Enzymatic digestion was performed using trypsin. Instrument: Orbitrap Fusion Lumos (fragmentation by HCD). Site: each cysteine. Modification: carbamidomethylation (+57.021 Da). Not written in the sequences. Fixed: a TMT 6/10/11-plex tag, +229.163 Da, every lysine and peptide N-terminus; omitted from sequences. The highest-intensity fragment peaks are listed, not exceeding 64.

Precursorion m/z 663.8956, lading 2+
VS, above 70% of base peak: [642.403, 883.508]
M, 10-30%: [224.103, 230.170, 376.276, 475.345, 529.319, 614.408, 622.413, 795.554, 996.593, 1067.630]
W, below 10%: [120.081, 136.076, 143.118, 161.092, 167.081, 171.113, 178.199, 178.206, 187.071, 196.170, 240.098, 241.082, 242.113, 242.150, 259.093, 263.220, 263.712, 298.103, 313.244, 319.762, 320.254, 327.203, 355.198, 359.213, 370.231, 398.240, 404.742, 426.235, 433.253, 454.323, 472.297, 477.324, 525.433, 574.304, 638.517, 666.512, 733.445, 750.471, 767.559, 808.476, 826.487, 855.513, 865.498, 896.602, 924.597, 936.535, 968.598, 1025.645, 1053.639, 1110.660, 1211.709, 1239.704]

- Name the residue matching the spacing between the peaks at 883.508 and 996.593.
  Subtraction gives 113.085, which matches the residue mass of leucine or isoleucine (L/I) (113.084).

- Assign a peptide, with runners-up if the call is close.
  ELGLPSGIAVAA 99%

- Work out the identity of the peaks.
  143.118 int LG-CO, 161.092 y(2), 171.113 int LG, 224.103 int PSG-H2O, 230.170 intact tag, 242.113 int PSG, 242.150 y(3)-H2O, 355.198 int GLPS, 359.213 b(1), 426.235 int PSGIA, 472.297 b(2), 529.319 b(3), 614.408 a(4), 642.403 b(4), 808.476 b(6)-H2O, 826.487 b(6), 855.513 a(7), 865.498 b(7)-H2O, 883.508 b(7), 968.598 a(8), 996.593 b(8), 1067.630 b(9)

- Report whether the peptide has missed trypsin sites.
  Zero missed sites.

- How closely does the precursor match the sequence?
  Error +0.7 ppm vs. calculated m/z 663.8952.

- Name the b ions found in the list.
  b1, b2, b3, b4, b6, b7, b8 and b9.